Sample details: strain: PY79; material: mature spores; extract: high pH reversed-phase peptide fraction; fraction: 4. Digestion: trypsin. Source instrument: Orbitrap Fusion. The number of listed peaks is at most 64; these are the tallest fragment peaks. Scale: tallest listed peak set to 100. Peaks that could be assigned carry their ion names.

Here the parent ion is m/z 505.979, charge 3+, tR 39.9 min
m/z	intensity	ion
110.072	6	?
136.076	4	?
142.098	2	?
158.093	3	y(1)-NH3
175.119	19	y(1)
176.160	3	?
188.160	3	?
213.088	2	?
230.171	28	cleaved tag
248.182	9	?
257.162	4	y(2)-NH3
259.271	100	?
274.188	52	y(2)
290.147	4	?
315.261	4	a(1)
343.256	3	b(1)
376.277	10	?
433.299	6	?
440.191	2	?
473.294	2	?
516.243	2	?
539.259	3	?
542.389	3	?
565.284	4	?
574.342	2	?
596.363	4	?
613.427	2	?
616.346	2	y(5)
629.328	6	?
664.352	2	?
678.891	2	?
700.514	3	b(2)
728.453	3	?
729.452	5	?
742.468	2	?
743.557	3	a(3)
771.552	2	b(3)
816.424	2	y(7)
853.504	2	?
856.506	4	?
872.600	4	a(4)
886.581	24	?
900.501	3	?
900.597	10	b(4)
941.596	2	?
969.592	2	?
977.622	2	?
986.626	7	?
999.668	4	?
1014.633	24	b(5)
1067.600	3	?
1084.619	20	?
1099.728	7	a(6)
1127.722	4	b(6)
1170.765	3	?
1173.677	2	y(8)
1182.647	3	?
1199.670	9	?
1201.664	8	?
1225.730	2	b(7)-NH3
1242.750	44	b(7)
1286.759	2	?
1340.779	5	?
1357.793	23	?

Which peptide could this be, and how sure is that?
- [TMT6plex]-LK[TMT6plex]AENIDVR (99%)

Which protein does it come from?
SCO1 protein homolog (ypmQ, P54178), residues 82 to 90.

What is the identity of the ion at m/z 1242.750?
At m/z 1242.750 the ion is b(7), which denotes the first 7 residues (LKAENID), charge 1+.

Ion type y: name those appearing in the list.
y1, y2, y5, y7 and y8.